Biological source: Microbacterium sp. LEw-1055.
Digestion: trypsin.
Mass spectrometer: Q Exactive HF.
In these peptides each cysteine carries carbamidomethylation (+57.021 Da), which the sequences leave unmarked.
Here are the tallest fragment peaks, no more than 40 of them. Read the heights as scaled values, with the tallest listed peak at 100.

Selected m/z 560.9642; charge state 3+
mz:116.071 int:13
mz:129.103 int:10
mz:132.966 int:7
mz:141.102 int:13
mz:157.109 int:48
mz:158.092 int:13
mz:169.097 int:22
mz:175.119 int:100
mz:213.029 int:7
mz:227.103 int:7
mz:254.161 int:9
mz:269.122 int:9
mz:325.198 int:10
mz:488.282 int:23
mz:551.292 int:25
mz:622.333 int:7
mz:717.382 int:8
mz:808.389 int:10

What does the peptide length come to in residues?
15 residues in total.

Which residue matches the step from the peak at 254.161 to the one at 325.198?
A residue mass of 71.037, that of alanine (A), matches the observed gap of 71.037.

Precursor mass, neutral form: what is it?
1679.871 Da. Working: subtract the proton mass 1.00728 from the m/z, then multiply by 3.

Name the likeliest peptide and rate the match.
RPAPEAADRTQALER
Est. probability: 99%

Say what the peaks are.
141.102 (internal PA-CO), 157.109 (y1-H2O+), 158.092 (y1-NH3+), 169.097 (internal PA), 175.119 (y1+), 227.103 (internal PE), 254.161 (b2+), 325.198 (b3+), 488.282 (y4+), 551.292 (b5+), 622.333 (b6+), 717.382 (y6+), 808.389 (b8+)

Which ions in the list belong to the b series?
b2, b3, b5, b6 and b8.

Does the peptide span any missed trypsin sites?
The chain stayed uncut after R9, which makes 1.

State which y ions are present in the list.
y1, y4 and y6.

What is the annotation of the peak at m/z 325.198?
You are looking at b3+ at m/z 325.198, which corresponds to the first 3 residues (RPA), charge 1+.